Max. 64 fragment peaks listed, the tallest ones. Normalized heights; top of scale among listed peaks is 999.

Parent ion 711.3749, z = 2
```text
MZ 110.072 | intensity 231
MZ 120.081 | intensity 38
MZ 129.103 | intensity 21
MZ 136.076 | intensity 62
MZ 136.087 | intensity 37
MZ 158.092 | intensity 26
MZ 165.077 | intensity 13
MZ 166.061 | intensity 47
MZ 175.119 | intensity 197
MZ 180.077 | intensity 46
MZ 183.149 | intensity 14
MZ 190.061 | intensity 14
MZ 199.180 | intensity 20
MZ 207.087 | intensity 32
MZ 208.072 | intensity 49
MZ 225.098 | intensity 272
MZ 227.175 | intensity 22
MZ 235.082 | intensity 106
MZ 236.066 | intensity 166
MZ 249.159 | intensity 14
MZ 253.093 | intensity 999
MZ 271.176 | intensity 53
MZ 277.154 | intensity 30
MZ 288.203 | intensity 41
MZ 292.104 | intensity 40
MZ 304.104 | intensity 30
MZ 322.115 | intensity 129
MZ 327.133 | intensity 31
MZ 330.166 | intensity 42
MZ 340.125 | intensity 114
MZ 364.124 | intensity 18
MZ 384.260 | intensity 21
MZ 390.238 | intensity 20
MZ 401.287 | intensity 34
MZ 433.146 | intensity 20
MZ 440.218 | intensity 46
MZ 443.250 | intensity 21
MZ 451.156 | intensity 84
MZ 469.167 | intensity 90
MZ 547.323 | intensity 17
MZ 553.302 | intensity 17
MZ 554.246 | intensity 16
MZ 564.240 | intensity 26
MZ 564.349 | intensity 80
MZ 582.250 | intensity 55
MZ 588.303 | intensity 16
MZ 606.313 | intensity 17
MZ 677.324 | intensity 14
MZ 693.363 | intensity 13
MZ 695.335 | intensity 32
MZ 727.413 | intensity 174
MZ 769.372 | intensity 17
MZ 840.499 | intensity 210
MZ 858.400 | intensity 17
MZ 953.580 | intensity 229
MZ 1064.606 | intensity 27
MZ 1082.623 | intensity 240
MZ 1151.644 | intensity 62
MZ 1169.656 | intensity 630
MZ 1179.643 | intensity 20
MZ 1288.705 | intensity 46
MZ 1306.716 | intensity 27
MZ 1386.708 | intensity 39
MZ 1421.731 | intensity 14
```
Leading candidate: DHSELLYYILR (confidence 99%)
Elemental formula: C66H100N16O19
Matched intensity: 86%
Bond coverage: 10 of 10
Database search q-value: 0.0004
Precursor neutral mass: 1420.735 Da
Residues the ladder does not order: none
Interpreted peaks: imm. H 110.072; imm. Y 136.076; y1-NH3+ 158.092; y1+ 175.119; internal LL-CO 199.180; a2+ 225.098; internal LL 227.175; b2-H2O+ 235.082; internal LY-CO 249.159; b2+ 253.093; y2-NH3+ 271.176; internal LY 277.154; y2+ 288.203; b3-H2O+ 322.115; internal YY 327.133; internal SEL 330.166; b3+ 340.125; y3-NH3+ 384.260; internal LLY 390.238; y3+ 401.287; internal LYY 440.218; internal SELL 443.250; b4-H2O+ 451.156; b4+ 469.167; y4-NH3+ 547.323; internal LLYY 553.302; b5-H2O+ 564.240; y4+ 564.349; b5+ 582.250; b6-H2O+ 677.324; b6+ 695.335; y5+ 727.413; y6+ 840.499; b7+ 858.400; y7+ 953.580; y8-H2O+ 1064.606; y8+ 1082.623; y9-H2O+ 1151.644; y9+ 1169.656; y10-H2O+ 1288.705; y10+ 1306.716

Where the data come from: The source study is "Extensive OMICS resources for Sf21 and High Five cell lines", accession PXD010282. Species in the dataset: Spodoptera frugiperda and Trichoplusia ni. Sample details: strain: Sf21; material: cells; extract: tryptic peptides, high pH reversed-phase prefractionated; method: MaxQuant Andromeda peak list, HCD FTMS. Digest: trypsin. The peak lists were processed by MaxQuant, which moves fragments of known charge to their 1+ m/z.